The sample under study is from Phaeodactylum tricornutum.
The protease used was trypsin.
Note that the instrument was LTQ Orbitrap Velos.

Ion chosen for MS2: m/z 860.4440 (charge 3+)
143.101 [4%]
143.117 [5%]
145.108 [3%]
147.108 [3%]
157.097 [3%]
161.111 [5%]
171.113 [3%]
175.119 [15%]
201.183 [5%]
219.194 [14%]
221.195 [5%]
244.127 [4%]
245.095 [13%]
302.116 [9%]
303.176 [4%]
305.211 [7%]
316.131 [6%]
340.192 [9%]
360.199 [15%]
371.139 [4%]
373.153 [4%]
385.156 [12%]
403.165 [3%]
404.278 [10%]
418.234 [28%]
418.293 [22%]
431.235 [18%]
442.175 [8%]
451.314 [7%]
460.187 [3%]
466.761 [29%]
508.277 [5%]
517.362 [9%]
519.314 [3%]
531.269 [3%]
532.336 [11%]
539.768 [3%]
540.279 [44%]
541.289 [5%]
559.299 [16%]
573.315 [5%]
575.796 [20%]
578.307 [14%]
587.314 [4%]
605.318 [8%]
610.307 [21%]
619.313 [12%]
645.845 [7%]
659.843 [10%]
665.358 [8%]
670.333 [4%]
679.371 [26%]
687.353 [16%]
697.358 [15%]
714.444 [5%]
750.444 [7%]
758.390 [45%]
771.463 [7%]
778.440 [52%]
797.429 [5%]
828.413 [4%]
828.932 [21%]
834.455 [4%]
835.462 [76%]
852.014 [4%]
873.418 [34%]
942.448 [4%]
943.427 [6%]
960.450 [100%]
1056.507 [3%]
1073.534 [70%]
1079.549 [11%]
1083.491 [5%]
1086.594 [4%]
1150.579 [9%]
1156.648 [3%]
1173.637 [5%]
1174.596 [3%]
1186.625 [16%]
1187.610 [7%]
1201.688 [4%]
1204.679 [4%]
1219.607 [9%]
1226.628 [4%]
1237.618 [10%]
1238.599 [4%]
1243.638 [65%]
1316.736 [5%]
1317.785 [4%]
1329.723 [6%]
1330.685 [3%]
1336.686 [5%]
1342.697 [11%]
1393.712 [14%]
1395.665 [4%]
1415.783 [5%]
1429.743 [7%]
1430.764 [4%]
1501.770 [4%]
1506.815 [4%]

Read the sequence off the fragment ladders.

The precursor has m/z 860.4440 and charge 3+, which gives a neutral mass of 2578.310 Da.

y ions read from the C-terminal end; the starting point is water plus a proton (19.018):
y1 175.119: +156.101 = R
y2 303.176: +128.057 = Q
y3 360.199: +57.023 = G
y4 431.235: +71.036 = A
y5 559.299: +128.064 = Q
y6 687.353: +128.054 = Q
y7 758.390: +71.037 = A
y8 873.418: +115.028 = D
y9 960.450: +87.032 = S
y10 1073.534: +113.084 = L/I
y11 1186.625: +113.091 = L/I
y12 1243.638: +57.013 = G
y13 1342.697: +99.059 = V
y14 1429.743: +87.046 = S
From the final y ion to the full peptide (MH+): 1149.57 = residues not identified by this step

b ladder, starting at 1.007 for a proton, read from the N-terminus:
b1 418.293: +417.286 = L/I with the terminal +304.21
b2 532.336: +114.043 = N
b3 679.371: +147.035 = M(+15.99)
b4 778.440: +99.069 = V
b5 835.462: +57.022 = G
b7 1079.549: +244.087 = a gap consistent with D + E, or M(+15.99) + P
b8 1150.579: +71.030 = A
b9 1237.618: +87.039 = S
b10 1336.686: +99.068 = V
b11 1393.712: +57.026 = G
b12 1506.815: +113.103 = L/I

Partial sequence: (itraq8)-LNM(ox)VG{244.087}ASVGLLSDAQQAGQR. L stands for leucine or isoleucine, which have the same mass.

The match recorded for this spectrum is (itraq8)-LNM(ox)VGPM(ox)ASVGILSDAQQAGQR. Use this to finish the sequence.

PM(ox) weighs 244.088, for the gap of 244.087.
Calculated mass 2578.315 Da; observed 2578.310 Da.

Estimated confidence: firm
Peak labels: 175.119 is y1; 303.176 is y2; 360.199 is y3; 431.235 is y4; 559.299 is y5; 687.353 is y6; 758.390 is y7; 873.418 is y8; 960.450 is y9; 1073.534 is y10; 1186.625 is y11; 1243.638 is y12; 1342.697 is y13; 1429.743 is y14; 418.293 is b1; 532.336 is b2; 679.371 is b3; 778.440 is b4; 835.462 is b5; 1079.549 is b7; 1150.579 is b8; 1237.618 is b9; 1336.686 is b10; 1393.712 is b11; 1506.815 is b12; 670.333 is y6-NH3; 942.448 is y9-H2O; 943.427 is y9-NH3; 1056.507 is y10-NH3; 1226.628 is y12-NH3; 714.444 is b4-CH4SO; 771.463 is b5-CH4SO; 1086.594 is b8-CH4SO; 1219.607 is b9-H2O; 750.444 is a4; 143.117 is internal-GI-CO; 157.097 is internal-VG; 171.113 is internal-GI; 244.127 is internal-SVG; 245.095 is internal-PM(ox); 302.116 is internal-GPM(ox); 316.131 is internal-PM(ox)A; 373.153 is internal-GPM(ox)A; 403.165 is internal-PM(ox)AS; 305.211 is tag ion